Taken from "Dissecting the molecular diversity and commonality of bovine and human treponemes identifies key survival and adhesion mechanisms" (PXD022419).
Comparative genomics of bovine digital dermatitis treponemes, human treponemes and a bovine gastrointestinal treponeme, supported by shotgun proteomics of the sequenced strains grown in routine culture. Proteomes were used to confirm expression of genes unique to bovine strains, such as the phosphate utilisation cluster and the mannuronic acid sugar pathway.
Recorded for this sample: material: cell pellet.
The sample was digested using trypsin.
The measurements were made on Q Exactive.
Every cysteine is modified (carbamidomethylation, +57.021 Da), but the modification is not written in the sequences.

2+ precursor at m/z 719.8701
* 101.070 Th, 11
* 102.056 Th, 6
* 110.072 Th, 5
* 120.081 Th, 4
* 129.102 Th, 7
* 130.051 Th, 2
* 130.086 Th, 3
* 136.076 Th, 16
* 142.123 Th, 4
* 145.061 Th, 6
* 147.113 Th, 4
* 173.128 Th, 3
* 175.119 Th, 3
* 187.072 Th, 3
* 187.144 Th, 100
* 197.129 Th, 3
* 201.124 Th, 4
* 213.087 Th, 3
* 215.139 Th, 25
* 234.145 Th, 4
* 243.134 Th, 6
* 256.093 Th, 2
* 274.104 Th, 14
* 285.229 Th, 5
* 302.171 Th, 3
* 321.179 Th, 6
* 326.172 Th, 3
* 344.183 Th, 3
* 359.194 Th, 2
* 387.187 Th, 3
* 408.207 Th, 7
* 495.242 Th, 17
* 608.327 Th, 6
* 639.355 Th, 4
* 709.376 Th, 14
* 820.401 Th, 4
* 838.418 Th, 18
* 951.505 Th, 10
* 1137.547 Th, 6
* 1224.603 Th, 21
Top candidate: TLSGEIETLSSSSK - very strong, 99%
Formula: C59H103N15O26
Calculated mass: 1437.7199 Da
Mass error: +4.0 ppm
Bond coverage: 12 of 13
Protein: Methyl-accepting chemotaxis protein (HMPREF9195_00648, A0AA87THF8)
Neutral mass: 1437.726 Da
Residues whose order the peaks leave open: T1-L2
Fragment matches:
102.056	imm E
129.102	y1-18
130.086	y1-17
145.061	internal SG
147.113	y1
173.128	internal LS-28
187.072	internal GE
187.144	a2
197.129	b2-18
201.124	internal LS
215.139	b2
234.145	y2
243.134	internal EI
256.093	internal SGE-18
274.104	internal SGE
302.171	b3
321.179	y3
326.172	internal IET-18
344.183	internal IET
359.194	b4
387.187	internal LSGE
408.207	y4
495.242	y5
608.327	y6
709.376	y7
820.401	y8-18
838.418	y8
951.505	y9
1224.603	y12